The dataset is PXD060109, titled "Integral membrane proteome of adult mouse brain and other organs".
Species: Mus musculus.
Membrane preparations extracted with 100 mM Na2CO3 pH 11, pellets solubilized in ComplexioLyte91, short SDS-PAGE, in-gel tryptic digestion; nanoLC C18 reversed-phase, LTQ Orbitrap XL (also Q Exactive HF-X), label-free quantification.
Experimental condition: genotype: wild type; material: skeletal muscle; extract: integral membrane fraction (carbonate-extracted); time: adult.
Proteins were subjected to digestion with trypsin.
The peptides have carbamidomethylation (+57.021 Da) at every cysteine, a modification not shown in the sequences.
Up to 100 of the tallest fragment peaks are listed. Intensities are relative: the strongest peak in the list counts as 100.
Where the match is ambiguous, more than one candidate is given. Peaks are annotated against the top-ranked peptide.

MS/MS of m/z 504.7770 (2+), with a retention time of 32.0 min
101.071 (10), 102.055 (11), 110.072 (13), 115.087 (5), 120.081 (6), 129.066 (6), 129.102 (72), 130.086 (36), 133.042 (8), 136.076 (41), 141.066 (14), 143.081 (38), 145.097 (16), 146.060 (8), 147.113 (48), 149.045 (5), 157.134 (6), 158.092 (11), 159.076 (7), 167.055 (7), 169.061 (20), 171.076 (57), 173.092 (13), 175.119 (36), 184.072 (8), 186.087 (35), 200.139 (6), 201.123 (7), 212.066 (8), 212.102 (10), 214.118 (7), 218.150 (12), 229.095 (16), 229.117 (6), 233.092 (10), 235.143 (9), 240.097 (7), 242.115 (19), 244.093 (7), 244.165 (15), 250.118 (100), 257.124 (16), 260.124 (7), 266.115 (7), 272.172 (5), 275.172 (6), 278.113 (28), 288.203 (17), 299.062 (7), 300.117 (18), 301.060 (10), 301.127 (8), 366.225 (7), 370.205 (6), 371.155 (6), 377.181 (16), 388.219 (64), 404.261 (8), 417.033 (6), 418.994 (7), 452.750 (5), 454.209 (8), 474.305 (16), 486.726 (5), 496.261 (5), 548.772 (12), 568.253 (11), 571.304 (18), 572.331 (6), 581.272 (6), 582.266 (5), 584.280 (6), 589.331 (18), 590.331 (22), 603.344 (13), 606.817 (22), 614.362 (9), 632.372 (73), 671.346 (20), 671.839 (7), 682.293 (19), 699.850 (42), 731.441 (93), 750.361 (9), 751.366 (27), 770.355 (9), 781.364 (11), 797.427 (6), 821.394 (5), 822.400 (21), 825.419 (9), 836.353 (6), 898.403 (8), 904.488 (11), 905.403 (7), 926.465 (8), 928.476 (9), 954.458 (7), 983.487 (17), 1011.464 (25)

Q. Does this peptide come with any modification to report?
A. None.

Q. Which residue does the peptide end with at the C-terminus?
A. Lysine [K].

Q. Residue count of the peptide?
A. The peptide has 8 residues.

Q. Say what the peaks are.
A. y1 +K (147.113), y3 +TR (404.261), y5 +EV (632.372), y6 +V (731.441), y6 2+ (366.225), b2 +NY (278.113), b3 +V (377.181), y1-H2O (129.102), y1-NH3 (130.086), y5-H2O (614.362), a2 (250.118), precursor-NH3 2+ (496.261), imm(E) (102.055), imm(Y) (136.076)

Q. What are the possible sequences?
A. NYVEVTRK 90%
Probably co-isolated: NNVNNCFK, charge 2, m/z 505.23; its peaks: b2 (229.095), y3 (454.209), y4 (568.253), y5 (682.293), y6 (781.364)